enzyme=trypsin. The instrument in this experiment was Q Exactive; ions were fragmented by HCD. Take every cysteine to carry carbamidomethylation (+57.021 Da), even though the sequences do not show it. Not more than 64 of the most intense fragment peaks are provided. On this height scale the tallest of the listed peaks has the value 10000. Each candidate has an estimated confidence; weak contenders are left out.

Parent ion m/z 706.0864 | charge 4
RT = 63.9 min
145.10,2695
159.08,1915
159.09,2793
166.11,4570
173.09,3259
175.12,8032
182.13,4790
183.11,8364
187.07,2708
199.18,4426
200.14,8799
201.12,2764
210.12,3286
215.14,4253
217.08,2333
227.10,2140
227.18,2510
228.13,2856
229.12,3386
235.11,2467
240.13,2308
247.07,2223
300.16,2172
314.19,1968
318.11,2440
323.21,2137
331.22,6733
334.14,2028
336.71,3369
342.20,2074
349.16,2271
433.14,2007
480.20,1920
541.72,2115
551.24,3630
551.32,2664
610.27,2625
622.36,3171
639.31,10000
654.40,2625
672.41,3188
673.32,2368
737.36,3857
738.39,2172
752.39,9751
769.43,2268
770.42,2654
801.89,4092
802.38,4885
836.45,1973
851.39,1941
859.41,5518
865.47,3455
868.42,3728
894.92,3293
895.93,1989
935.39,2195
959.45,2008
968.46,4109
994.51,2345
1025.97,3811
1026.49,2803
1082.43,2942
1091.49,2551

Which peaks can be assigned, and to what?
a2 = 200.14, y1 = 175.12, y2 = 331.22, y14(2+) = 859.41, y2(2+) = 166.11, LL-CO internal = 199.18, y16(2+) = 968.46, y13(2+) = 801.89, y17(2+) = 1025.97, b8-H2O = 868.42, LD internal = 229.12, y5(2+) = 336.71, y15(2+) = 894.92, b2-H2O = 210.12, y5 = 672.41, b6-H2O = 622.36, b2 = 228.13, LD-CO internal = 201.12, DA internal = 187.07, b5-H2O = 551.32, y5-H2O = 654.40, y18(2+) = 1091.49, LL internal = 227.18, DAM internal = 318.11, y11(2+) = 673.32, y6-H2O = 769.43, MD internal = 247.07, LDA internal = 300.16, b3-H2O = 323.21, LLD internal = 342.20, DFA internal = 334.14, y16-H2O(2+) = 959.45, DAMD internal = 433.14, y2-NH3 = 314.19, DA-CO internal = 159.08

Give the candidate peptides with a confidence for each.
QVLLDAMDFADEKNAEEDDILDRR [high, 99%]

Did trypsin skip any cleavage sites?
Yes, 2; the enzyme did not cut after K13 and R23.

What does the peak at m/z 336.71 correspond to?
The signal at m/z 336.71 is annotated y5(2+): the last 5 residues (ILDRR), charge 2+.

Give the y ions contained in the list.
y1, y2, y5, y11, y13, y14, y15, y16, y17 and y18.